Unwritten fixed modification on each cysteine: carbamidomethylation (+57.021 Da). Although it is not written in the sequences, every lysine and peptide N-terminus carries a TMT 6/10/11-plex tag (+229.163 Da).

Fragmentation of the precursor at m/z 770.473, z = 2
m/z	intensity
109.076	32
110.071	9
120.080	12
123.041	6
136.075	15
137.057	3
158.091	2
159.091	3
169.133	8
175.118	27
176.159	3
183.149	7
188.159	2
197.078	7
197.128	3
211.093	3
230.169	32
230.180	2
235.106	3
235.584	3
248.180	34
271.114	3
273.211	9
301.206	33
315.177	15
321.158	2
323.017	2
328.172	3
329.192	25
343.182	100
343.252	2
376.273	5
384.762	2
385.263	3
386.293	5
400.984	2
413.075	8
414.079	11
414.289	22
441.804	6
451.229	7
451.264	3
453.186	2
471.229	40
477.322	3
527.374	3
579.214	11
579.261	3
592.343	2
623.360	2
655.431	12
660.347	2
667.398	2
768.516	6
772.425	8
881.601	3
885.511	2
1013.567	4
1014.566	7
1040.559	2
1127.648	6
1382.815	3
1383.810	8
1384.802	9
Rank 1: ALIQILAAAAAER 99%
Elemental formula: C66[13C]4H123N18[15N]O19 | Monoisotopic mass: 1538.9347 Da | Matched intensity: 27% | Bond coverage: 7 of 12 | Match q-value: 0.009 | Protein: Poly(ADP-ribose) glycohydrolase (Parg, O88622) | Taxon: Mus musculus | Precursor neutral mass: 1538.931 Da | Stretches of unproven order: A7-E12
Assigned peaks: {"y1-NH3": 158.091, "y1": 175.118, "cleaved tag": 230.169, "a1": 273.211, "b1": 301.206, "a2": 386.293, "b2": 414.289, "b3": 527.374, "b4": 655.431, "b5": 768.516, "y8": 772.425, "b6": 881.601, "y9": 885.511, "y10": 1013.567}

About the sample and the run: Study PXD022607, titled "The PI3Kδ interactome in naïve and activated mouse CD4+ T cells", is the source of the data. Material from Mus musculus was analysed. The sample: material: CD4+ T cell blasts; extract: streptavidin affinity purification; mixed: p110δ-AviTag vs control pull-down, unstimulated vs TCR-stimulated. The digest was prepared with trypsin. Recorded with HCD fragmentation (instrument: Q Exactive Plus).